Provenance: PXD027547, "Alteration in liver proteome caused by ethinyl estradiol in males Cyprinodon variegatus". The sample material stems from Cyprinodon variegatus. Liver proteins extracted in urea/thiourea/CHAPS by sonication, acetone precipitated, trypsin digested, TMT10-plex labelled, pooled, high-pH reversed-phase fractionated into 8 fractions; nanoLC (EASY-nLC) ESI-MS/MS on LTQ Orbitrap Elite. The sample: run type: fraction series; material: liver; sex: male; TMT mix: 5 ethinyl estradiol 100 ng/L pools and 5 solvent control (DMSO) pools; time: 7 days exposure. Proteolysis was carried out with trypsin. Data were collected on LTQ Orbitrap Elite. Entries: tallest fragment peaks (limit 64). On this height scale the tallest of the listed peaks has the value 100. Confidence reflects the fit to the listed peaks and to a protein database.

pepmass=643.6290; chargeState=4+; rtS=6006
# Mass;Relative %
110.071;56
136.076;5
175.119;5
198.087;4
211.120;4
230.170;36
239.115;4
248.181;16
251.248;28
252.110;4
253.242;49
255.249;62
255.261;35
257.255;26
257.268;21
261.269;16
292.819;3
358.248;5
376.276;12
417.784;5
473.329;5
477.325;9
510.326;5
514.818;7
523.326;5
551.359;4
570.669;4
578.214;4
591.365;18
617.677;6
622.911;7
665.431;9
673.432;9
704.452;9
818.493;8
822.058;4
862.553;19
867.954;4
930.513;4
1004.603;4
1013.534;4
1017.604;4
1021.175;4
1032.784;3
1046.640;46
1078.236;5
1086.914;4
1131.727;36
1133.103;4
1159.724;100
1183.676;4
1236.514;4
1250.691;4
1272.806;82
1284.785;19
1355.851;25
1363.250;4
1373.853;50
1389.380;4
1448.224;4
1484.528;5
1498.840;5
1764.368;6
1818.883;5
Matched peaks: {"y1 +K[+229.1629]": 376.276, "y2 +T": 477.325, "y3 +N": 591.365, "y4 +L": 704.452, "y5 +N": 818.493, "b3++ +[+229.1629]-AGK[+229.1629]": 358.248, "b4 +F": 862.553, "b6 +PS": 1046.640, "b7 +L": 1159.724, "b8 +L": 1272.806, "b9 +T": 1373.853, "y6-NH3": 930.513, "b6-H2O++": 514.818, "b9-H2O": 1355.851, "a7": 1131.727, "internal TH-CO": 211.120, "internal TH": 239.115, "internal HN": 252.110, "imm. H": 110.071, "intact tag": 230.170}
Interpretation: [+229.1629]-AGK[+229.1629]FPSLLTHNENLNTK[+229.1629] - 0.99
Mass error: +3.1 ppm
Matched intensity: 55%
Bond coverage: 11 of 16
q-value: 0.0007
Species: Cyprinodon variegatus